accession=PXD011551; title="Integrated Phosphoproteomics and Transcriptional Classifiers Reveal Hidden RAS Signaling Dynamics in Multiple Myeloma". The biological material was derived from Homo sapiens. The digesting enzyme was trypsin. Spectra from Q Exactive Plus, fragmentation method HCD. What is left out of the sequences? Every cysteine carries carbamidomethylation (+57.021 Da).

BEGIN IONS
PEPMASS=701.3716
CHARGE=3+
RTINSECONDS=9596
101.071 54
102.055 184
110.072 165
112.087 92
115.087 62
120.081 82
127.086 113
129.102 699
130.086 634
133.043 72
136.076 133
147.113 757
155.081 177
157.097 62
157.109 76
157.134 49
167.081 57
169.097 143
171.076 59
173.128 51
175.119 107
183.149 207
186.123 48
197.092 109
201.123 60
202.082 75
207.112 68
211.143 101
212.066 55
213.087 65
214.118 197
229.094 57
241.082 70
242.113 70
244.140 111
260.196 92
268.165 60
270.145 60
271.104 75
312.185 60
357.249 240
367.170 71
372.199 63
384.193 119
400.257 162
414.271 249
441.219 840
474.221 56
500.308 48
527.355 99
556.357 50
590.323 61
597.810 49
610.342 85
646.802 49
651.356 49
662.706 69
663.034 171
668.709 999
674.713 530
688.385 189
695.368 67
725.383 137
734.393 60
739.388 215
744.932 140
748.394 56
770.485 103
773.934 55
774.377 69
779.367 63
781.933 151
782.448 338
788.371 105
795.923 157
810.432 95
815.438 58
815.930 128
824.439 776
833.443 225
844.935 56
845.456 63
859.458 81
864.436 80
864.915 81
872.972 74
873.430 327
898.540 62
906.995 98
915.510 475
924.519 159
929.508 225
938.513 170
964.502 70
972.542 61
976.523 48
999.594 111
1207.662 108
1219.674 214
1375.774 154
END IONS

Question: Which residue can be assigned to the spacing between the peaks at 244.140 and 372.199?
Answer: Peak-to-peak difference 128.059; matches glutamine (Q), residue mass 128.059.

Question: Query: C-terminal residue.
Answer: Lysine, symbol K.

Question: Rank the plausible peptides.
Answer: RSQS[+79.9663]PINCIRPSVLGPLK (0.99)

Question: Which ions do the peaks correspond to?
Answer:
y1	147.113
y2	260.196
y3	357.249
y4	414.271
y5	527.355
y14(2+)	782.448
b2	244.140
b3	372.199
b10(2+)	646.802
b13(2+)	788.371
b15(2+)	873.430
y1-H2O	129.102
y1-NH3	130.086
y14-NH3(2+)	773.934
y17-H3PO4(2+)	924.519
y17-H2O(2+)	964.502
b4-H3PO4	441.219
b6-H3PO4	651.356
b10-H3PO4(2+)	597.810
b13-H3PO4(2+)	739.388
b13-H2O(2+)	779.367
b14-H3PO4(2+)	795.923
b15-H3PO4(2+)	824.439
b15-NH3(2+)	864.915
b16-H3PO4(2+)	872.972
b17-H3PO4(2+)	929.508
precursor-H3PO4(3+)	668.709
precursor-H2O(3+)	695.368
int GP-CO	127.086
int GP	155.081
int PI-CO	183.149
int PI	211.143
int LGP	268.165
immonium Q	101.071
immonium R-NH3	112.087
immonium C(cam)	133.043

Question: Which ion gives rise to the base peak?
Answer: The ion at m/z 668.709 is precursor-H3PO4(3+), corresponding to the whole peptide after loss of phosphoric acid.

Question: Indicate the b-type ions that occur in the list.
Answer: b2, b3, b10, b13 and b15.

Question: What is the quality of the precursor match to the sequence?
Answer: Theoretical m/z 701.3695; mass error +3.0 ppm.

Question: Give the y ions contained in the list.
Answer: y1, y2, y3, y4, y5 and y14.